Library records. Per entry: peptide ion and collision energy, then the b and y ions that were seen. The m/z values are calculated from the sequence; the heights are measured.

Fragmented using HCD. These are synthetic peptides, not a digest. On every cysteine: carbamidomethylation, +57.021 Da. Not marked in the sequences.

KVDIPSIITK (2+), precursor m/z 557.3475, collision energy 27
147.1128, int 100 y1
228.1707, int 150 b2
248.1605, int 260 y2
343.1976, int 140 b3
361.2445, int 80 y3
456.2816, int 220 b4
484.2948, int 30 b9++
561.3607, int 30 y5
658.4134, int 759 y6
753.4505, int 150 b7
771.4974, int 260 y7
866.5346, int 250 b8
886.5244, int 999 y8
967.5823, int 100 b9
985.5928, int 639 y9

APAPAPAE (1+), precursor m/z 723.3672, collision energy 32
169.0972, int 330 b2
219.0975, int 40 y2
240.1343, int 240 b3
316.1503, int 999 y3
337.1870, int 270 b4
387.1874, int 80 y4
408.2242, int 290 b5
484.2402, int 450 y5
505.2769, int 20 b6
555.2773, int 50 y6
576.3140, int 30 b7
652.3301, int 40 y7

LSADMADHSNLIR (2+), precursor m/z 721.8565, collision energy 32
175.1190, int 532 y1
201.1234, int 500 b2
288.2030, int 145 y2
370.2141, int 113 y6++
387.1874, int 338 b4
401.2871, int 64 y3
427.7276, int 129 y7++
463.2462, int 161 y8++
515.3300, int 113 y4
518.2279, int 64 b5
528.7664, int 532 y9++
586.2798, int 451 y10++
589.2650, int 48 b6
602.3621, int 500 y5
621.7984, int 596 y11++
665.3145, int 886 y12++
704.2920, int 113 b7
739.4210, int 999 y6
841.3509, int 64 b8
854.4479, int 709 y7
925.4850, int 806 y8
1042.4258, int 81 b10
1056.5255, int 403 y9
1155.5099, int 97 b11
1171.5525, int 322 y10
1242.5896, int 242 y11
1268.5940, int 48 b12
1329.6216, int 113 y12

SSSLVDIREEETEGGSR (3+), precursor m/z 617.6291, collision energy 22
175.0713, int 170 b2
262.1034, int 40 b3
303.6457, int 20 y6++
375.1874, int 90 b4
376.1939, int 100 y4
474.2558, int 80 b5
505.2365, int 50 y5
558.7802, int 10 b10++
575.2602, int 90 y10++
589.2828, int 40 b6
606.2842, int 70 y6
623.3015, int 50 b11++
631.8022, int 270 y11++
689.3157, int 679 y12++
735.3268, int 40 y7
738.3466, int 40 b13++
738.8499, int 999 y13++
795.3919, int 310 y14++
838.9080, int 859 y15++
882.4240, int 50 y16++

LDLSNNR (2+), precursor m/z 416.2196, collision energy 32
175.1190, int 130 y1
229.1183, int 310 b2
289.1619, int 40 y2
302.1641, int 20 y5++
403.2048, int 170 y3
490.2368, int 749 y4
603.3209, int 999 y5
718.3478, int 729 y6